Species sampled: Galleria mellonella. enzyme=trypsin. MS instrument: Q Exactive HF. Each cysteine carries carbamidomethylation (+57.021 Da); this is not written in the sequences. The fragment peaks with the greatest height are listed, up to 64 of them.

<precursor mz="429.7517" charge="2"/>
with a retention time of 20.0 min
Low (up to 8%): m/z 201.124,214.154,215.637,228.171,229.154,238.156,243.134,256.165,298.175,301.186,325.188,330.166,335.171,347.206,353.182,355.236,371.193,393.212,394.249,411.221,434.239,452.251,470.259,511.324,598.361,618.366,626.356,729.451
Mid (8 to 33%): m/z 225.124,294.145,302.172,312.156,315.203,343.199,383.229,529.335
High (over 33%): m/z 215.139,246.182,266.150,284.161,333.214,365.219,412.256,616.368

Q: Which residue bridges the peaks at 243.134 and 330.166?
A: The difference is 87.032, which corresponds to serine (S), residue mass 87.032.

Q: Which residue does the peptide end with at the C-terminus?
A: K (lysine).

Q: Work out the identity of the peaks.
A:
m/z 246.182: y2 +VK
m/z 333.214: y3 +S
m/z 215.637: y4^2 +P
m/z 529.335: y5 +V
m/z 616.368: y6 +S
m/z 729.451: y7 +L
m/z 243.134: b2 +EL
m/z 330.166: b3 +S
m/z 228.171: y2-H2O
m/z 229.154: y2-NH3
m/z 315.203: y3-H2O
m/z 412.256: y4-H2O
m/z 511.324: y5-H2O
m/z 256.165: y5-H2O^2
m/z 598.361: y6-H2O
m/z 225.124: b2-H2O
m/z 312.156: b3-H2O
m/z 411.221: b4-H2O
m/z 215.139: a2
m/z 302.172: a3
m/z 201.124: internal-LS
m/z 266.150: internal-SVP-H2O
m/z 284.161: internal-SVP
m/z 371.193: internal-SVPS
m/z 383.229: internal-VPSV

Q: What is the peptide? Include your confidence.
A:
#1 ELSVPSVK 0.99

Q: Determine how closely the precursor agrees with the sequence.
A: The theoretical m/z is 429.7502, which gives an error of +3.5 ppm.

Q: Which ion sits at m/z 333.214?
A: m/z 333.214 is y3: the last 3 residues (SVK), charge 1+.